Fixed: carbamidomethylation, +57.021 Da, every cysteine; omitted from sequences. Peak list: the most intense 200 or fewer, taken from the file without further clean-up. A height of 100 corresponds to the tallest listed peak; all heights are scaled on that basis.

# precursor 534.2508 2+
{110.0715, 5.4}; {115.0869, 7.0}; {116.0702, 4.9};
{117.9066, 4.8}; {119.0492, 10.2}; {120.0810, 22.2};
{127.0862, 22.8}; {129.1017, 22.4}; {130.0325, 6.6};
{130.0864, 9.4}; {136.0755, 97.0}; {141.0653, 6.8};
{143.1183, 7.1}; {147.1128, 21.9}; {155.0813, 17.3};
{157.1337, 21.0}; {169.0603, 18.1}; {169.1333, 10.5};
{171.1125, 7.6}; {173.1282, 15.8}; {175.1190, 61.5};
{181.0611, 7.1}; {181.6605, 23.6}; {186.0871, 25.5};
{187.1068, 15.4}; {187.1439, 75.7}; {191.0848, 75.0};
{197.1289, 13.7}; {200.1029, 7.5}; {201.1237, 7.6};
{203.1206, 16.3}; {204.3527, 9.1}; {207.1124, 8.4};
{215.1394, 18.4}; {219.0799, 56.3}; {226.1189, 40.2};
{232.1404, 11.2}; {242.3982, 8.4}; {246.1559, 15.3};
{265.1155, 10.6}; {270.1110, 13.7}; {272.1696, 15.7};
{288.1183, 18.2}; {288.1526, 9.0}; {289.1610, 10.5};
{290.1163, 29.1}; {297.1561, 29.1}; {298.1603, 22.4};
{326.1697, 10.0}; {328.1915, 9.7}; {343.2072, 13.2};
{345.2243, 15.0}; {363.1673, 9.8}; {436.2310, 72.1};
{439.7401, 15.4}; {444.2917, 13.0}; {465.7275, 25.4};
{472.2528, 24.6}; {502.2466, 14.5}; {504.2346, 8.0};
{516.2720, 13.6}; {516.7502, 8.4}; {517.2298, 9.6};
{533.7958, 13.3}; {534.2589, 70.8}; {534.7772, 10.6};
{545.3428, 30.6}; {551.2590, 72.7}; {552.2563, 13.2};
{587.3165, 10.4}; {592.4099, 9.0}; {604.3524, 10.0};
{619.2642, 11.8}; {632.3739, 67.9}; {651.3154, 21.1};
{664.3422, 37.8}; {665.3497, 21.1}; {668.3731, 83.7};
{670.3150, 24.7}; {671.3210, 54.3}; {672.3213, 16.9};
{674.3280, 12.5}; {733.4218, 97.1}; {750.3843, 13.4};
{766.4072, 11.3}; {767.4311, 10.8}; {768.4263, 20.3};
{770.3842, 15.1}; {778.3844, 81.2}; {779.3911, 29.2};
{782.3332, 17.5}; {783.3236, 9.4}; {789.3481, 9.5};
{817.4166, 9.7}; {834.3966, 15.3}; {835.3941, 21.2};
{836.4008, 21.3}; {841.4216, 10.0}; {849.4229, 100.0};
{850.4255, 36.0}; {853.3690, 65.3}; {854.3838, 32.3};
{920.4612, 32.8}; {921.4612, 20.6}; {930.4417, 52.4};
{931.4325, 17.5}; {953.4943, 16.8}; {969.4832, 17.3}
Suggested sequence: M[+15.9949]AANLDFNR (high, 99%)
Elemental formula: C44H70N14O15S | Monoisotopic mass: 1066.4866 Da | Share of listed intensity explained: 31% | Bond coverage: 8 of 8 | Protein: Possible dioxygenase (Rv3161c, O53311) | Location: 134-142 | Measured neutral mass: 1066.487 Da | Specificity: one end was not made by the enzyme | Order not fixed by the main ion series: none
Peaks accounted for:
849.4229	y7
778.3844	y6
191.0848	a2
551.2590	y4
436.2310	y3
175.1190	y1
219.0799	b2
226.1189	b3-64
664.3422	y5
850.4255	y7 isotope
920.4612	y8
779.3911	y6 isotope
290.1163	b3
120.0810	Imm-F
665.3497	y5 isotope
921.4612	y8 isotope
155.0813	b2-64
289.1610	y2

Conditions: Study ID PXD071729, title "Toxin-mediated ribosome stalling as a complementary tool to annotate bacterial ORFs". The sample was taken from Mycobacterium tuberculosis H37Rv. Digest: trypsin. The instrument used was Orbitrap Eclipse.